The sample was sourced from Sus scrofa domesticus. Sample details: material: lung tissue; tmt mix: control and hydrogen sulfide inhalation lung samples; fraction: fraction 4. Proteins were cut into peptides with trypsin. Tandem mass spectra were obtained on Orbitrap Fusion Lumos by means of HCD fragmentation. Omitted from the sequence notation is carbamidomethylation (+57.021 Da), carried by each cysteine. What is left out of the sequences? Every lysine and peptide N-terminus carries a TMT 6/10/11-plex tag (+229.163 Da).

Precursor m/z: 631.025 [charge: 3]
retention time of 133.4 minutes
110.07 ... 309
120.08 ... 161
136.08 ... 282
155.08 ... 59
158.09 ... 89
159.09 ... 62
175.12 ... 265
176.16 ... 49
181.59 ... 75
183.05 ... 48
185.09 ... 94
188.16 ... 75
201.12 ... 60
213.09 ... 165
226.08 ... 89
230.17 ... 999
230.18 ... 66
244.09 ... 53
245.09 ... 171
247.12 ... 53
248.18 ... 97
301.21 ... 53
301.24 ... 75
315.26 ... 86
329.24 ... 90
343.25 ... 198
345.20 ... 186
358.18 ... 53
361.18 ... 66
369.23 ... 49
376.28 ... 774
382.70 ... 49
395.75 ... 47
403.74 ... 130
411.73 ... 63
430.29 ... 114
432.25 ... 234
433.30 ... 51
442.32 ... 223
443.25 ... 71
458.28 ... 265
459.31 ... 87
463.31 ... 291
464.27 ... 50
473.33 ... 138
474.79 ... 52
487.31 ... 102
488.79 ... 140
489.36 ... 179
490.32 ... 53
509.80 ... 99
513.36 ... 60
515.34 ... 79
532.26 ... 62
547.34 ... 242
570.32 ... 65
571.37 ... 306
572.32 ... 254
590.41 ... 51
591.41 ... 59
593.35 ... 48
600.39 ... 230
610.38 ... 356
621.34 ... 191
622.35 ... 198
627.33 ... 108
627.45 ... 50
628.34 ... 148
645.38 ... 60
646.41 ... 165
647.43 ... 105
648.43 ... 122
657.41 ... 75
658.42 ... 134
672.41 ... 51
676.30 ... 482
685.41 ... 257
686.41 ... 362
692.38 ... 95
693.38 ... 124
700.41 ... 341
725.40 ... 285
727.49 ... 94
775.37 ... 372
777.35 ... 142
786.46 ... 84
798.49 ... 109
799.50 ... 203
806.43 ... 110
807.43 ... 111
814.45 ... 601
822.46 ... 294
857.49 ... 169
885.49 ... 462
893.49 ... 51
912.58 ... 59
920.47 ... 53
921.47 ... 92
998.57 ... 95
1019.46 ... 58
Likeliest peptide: LVEENALAPDFSK, 99%
Molecular formula: C80[13C]8H141N17[15N]2O26
Theoretical neutral mass: 1890.0504 Da
Matched intensity: 38%
Backbone bonds with an ion: 12 of 12
Order not shown by the fragments: none
Ions assigned:
immonium F: 120.08
cleaved tag: 230.17
a1: 315.26
b1: 343.25
y1: 376.28
y5++: 411.73
b2: 442.32
y2: 463.31
b3: 571.37
y3-NH3: 593.35
y3: 610.38
a4: 672.41
b4: 700.41
y4: 725.40
a5: 786.46
b5: 814.45
y5: 822.46
a6: 857.49
b6: 885.49
y6: 893.49
b7: 998.57
Probable co-eluting peptide: VENLLLSNQGTIK, 3+, precursor 629.72. Ions: b2 458.28, y2 489.36, b3 572.32, y3 590.41, y4 647.43, b4 685.41, b5 798.49